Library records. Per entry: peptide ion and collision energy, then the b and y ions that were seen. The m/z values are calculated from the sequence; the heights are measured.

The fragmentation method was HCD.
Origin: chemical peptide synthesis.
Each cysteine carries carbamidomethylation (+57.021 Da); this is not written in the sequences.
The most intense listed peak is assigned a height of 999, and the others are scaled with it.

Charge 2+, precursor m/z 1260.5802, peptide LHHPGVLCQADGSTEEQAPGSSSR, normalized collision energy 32
-----
pico m/z 388.209, int. 999 b3
pico m/z 251.150, int. 480 b2
pico m/z 1135.509, int. 470 y22^2+
pico m/z 590.289, int. 380 y6
pico m/z 1292.571, int. 370 y13
pico m/z 1066.979, int. 340 y21^2+
pico m/z 1228.589, int. 150 b11
pico m/z 641.352, int. 120 b6
pico m/z 661.326, int. 100 y7
pico m/z 789.385, int. 100 y8
pico m/z 1204.038, int. 90 y23^2+
pico m/z 754.436, int. 80 b7
pico m/z 1478.635, int. 80 y15
pico m/z 918.428, int. 70 y9
pico m/z 1148.518, int. 60 y11
pico m/z 1766.725, int. 60 y17
pico m/z 1879.809, int. 60 y18
pico m/z 175.119, int. 50 y1
pico m/z 1407.598, int. 50 y14
pico m/z 1606.694, int. 40 y16
pico m/z 262.151, int. 30 y2
pico m/z 1235.550, int. 30 y12
pico m/z 1930.871, int. 30 b18
-----

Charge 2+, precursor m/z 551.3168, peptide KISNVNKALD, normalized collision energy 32
-----
pico m/z 860.447, int. 999 y8
pico m/z 484.798, int. 763 b9^2+
pico m/z 428.256, int. 684 b8^2+
pico m/z 247.129, int. 473 y2
pico m/z 542.330, int. 395 b5
pico m/z 784.468, int. 368 b7
pico m/z 855.505, int. 368 b8
pico m/z 973.531, int. 368 y9
pico m/z 560.304, int. 263 y5
pico m/z 242.186, int. 237 b2
pico m/z 656.373, int. 210 b6
pico m/z 134.045, int. 184 y1
pico m/z 446.261, int. 184 y4
pico m/z 773.415, int. 105 y7
pico m/z 392.737, int. 79 b7^2+
-----

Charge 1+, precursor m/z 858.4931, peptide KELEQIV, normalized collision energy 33
-----
pico m/z 741.414, int. 999 b6
pico m/z 628.330, int. 829 b5
pico m/z 371.229, int. 509 b3
pico m/z 500.271, int. 490 b4
pico m/z 258.145, int. 420 b2
pico m/z 118.086, int. 120 y1
pico m/z 231.170, int. 120 y2
pico m/z 359.229, int. 80 y3
pico m/z 601.356, int. 50 y5
-----

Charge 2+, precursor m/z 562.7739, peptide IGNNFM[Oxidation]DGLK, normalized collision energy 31
-----
pico m/z 1011.456, int. 999 y9
pico m/z 726.349, int. 400 y6
pico m/z 579.281, int. 370 y5
pico m/z 317.218, int. 350 y3
pico m/z 171.113, int. 310 b2
pico m/z 840.392, int. 300 y7
pico m/z 147.113, int. 270 y1
pico m/z 954.435, int. 250 y8
pico m/z 432.245, int. 240 y4
pico m/z 285.156, int. 120 b3
pico m/z 399.199, int. 60 b4
pico m/z 477.721, int. 60 y8^2+
pico m/z 260.197, int. 50 y2
pico m/z 420.700, int. 50 y7^2+
pico m/z 546.267, int. 40 b5
pico m/z 506.232, int. 30 y9^2+
pico m/z 808.329, int. 30 b7
pico m/z 865.351, int. 30 b8
pico m/z 363.678, int. 20 y6^2+
-----

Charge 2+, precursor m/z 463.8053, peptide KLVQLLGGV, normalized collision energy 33
-----
pico m/z 118.086, int. 999 y1
pico m/z 175.108, int. 799 y2
pico m/z 582.397, int. 699 b5
pico m/z 232.129, int. 450 y3
pico m/z 469.313, int. 260 b4
pico m/z 695.481, int. 260 b6
pico m/z 809.524, int. 250 b8
pico m/z 341.255, int. 210 b3
pico m/z 345.213, int. 190 y4
pico m/z 752.503, int. 140 b7
pico m/z 242.186, int. 90 b2
pico m/z 458.297, int. 50 y5
pico m/z 235.160, int. 40 b4^2+
pico m/z 348.244, int. 30 b6^2+
pico m/z 376.755, int. 30 b7^2+
pico m/z 586.356, int. 30 y6
-----

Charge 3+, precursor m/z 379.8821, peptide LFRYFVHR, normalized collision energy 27
-----
pico m/z 512.777, int. 999 y7^2+
pico m/z 175.119, int. 210 y1
pico m/z 312.178, int. 200 y2
pico m/z 439.243, int. 150 y6^2+
pico m/z 411.246, int. 120 y3
pico m/z 727.393, int. 80 b5
pico m/z 721.378, int. 40 y5
pico m/z 156.593, int. 30 y2^2+
pico m/z 417.261, int. 30 b3
pico m/z 558.315, int. 30 y4
pico m/z 580.324, int. 30 b4
pico m/z 826.461, int. 10 b6
-----

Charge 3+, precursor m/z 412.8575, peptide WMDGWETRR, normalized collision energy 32
-----
pico m/z 402.709, int. 999 y6^2+
pico m/z 525.743, int. 569 y8^2+
pico m/z 460.223, int. 340 y7^2+
pico m/z 175.119, int. 210 y1
pico m/z 216.638, int. 160 y3^2+
pico m/z 281.159, int. 50 y4^2+
pico m/z 374.198, int. 40 y5^2+
pico m/z 432.268, int. 40 y3
pico m/z 561.310, int. 30 y4
-----

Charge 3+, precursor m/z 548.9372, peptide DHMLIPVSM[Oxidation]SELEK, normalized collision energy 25
-----
pico m/z 610.302, int. 999 b5
pico m/z 839.382, int. 709 y7
pico m/z 518.255, int. 529 y9^2+
pico m/z 354.181, int. 390 b6^2+
pico m/z 497.218, int. 390 b4
pico m/z 420.194, int. 230 y7^2+
pico m/z 605.314, int. 160 y5
pico m/z 752.349, int. 120 y6
pico m/z 384.134, int. 100 b3
pico m/z 806.423, int. 90 b7
pico m/z 938.450, int. 80 y8
pico m/z 1035.503, int. 80 y9
pico m/z 707.354, int. 70 b6
pico m/z 253.093, int. 50 b2
pico m/z 147.113, int. 40 y1
pico m/z 376.678, int. 30 y6^2+
pico m/z 389.239, int. 30 y3
pico m/z 403.715, int. 30 b7^2+
pico m/z 276.155, int. 20 y2
pico m/z 305.655, int. 20 b5^2+
pico m/z 447.231, int. 20 b8^2+
-----

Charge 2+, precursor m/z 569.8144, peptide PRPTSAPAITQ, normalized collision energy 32
-----
pico m/z 248.124, int. 999 y2
pico m/z 778.421, int. 919 b8
pico m/z 891.505, int. 809 b9
pico m/z 147.076, int. 679 y1
pico m/z 610.331, int. 390 b6
pico m/z 354.195, int. 220 b7^2+
pico m/z 389.714, int. 200 b8^2+
pico m/z 992.552, int. 160 b10
pico m/z 254.161, int. 100 b2
pico m/z 496.780, int. 90 b10^2+
pico m/z 529.298, int. 90 y5
pico m/z 446.256, int. 40 b9^2+
pico m/z 305.669, int. 30 b6^2+
pico m/z 361.208, int. 30 y3
pico m/z 539.294, int. 20 b5
pico m/z 707.383, int. 20 b7
pico m/z 452.262, int. 10 b4
-----

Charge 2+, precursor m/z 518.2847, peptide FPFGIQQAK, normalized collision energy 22
-----
pico m/z 444.751, int. 999 y8^2+
pico m/z 791.441, int. 310 y7
pico m/z 245.128, int. 190 b2
pico m/z 644.373, int. 180 y6
pico m/z 396.224, int. 170 y7^2+
pico m/z 392.197, int. 70 b3
pico m/z 474.267, int. 50 y4
pico m/z 888.494, int. 50 y8
pico m/z 147.113, int. 30 y1
pico m/z 562.302, int. 30 b5
pico m/z 587.351, int. 30 y5
pico m/z 218.150, int. 20 y2
pico m/z 346.208, int. 20 y3
pico m/z 449.218, int. 20 b4
pico m/z 690.361, int. 20 b6
pico m/z 818.420, int. 10 b7
-----

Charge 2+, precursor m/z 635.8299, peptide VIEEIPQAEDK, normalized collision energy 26
-----
pico m/z 687.331, int. 999 y6
pico m/z 1058.500, int. 709 y9
pico m/z 213.160, int. 430 b2
pico m/z 471.245, int. 330 b4
pico m/z 929.457, int. 200 y8
pico m/z 800.415, int. 160 y7
pico m/z 342.202, int. 110 b3
pico m/z 344.169, int. 90 y6^2+
pico m/z 584.329, int. 80 b5
pico m/z 462.219, int. 50 y4
pico m/z 586.296, int. 50 y10^2+
pico m/z 262.140, int. 30 y2
pico m/z 529.754, int. 30 y9^2+
pico m/z 1171.584, int. 30 y10
pico m/z 391.182, int. 20 y3
pico m/z 590.278, int. 20 y5
-----

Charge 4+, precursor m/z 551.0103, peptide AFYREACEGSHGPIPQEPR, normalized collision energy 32
-----
pico m/z 626.326, int. 999 y5
pico m/z 661.643, int. 899 y17^3+
pico m/z 272.172, int. 639 y2
pico m/z 313.666, int. 480 y5^2+
pico m/z 683.286, int. 440 b12^2+
pico m/z 788.354, int. 380 b14^2+
pico m/z 529.273, int. 360 y4
pico m/z 710.666, int. 320 y18^3+
pico m/z 893.484, int. 320 y8
pico m/z 836.462, int. 250 y7
pico m/z 219.113, int. 150 b2
pico m/z 401.214, int. 140 y3
pico m/z 652.323, int. 140 y12^2+
pico m/z 515.775, int. 130 y9^2+
pico m/z 731.812, int. 120 b13^2+
pico m/z 738.357, int. 100 b6
pico m/z 587.802, int. 90 y11^2+
pico m/z 175.119, int. 70 y1
pico m/z 512.240, int. 70 y14^3+
pico m/z 654.775, int. 60 b11^2+
pico m/z 667.320, int. 60 b5
pico m/z 607.288, int. 50 y16^3+
pico m/z 1171.484, int. 50 b10
pico m/z 898.388, int. 40 b7
pico m/z 369.682, int. 20 b6^2+
pico m/z 538.277, int. 20 b4
pico m/z 832.378, int. 20 y15^2+
pico m/z 1084.452, int. 10 b9
pico m/z 1308.543, int. 10 b11
-----

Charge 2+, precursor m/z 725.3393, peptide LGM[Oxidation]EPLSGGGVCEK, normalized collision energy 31
-----
pico m/z 1003.488, int. 999 y10
pico m/z 793.351, int. 340 y8
pico m/z 706.319, int. 240 y7
pico m/z 318.148, int. 180 b3
pico m/z 447.191, int. 140 b4
pico m/z 436.186, int. 130 y3
pico m/z 1132.530, int. 120 y11
pico m/z 502.247, int. 110 y10^2+
pico m/z 906.435, int. 100 y9
pico m/z 649.297, int. 80 y6
pico m/z 147.113, int. 30 y1
pico m/z 171.113, int. 30 b2
pico m/z 276.155, int. 30 y2
pico m/z 544.244, int. 30 b5
pico m/z 592.276, int. 30 y5
pico m/z 657.328, int. 30 b6
pico m/z 535.254, int. 20 y4
pico m/z 640.286, int. 20 y12^2+
pico m/z 668.797, int. 20 y13^2+
pico m/z 744.360, int. 20 b7
pico m/z 1336.587, int. 20 y13
pico m/z 858.403, int. 10 b9
-----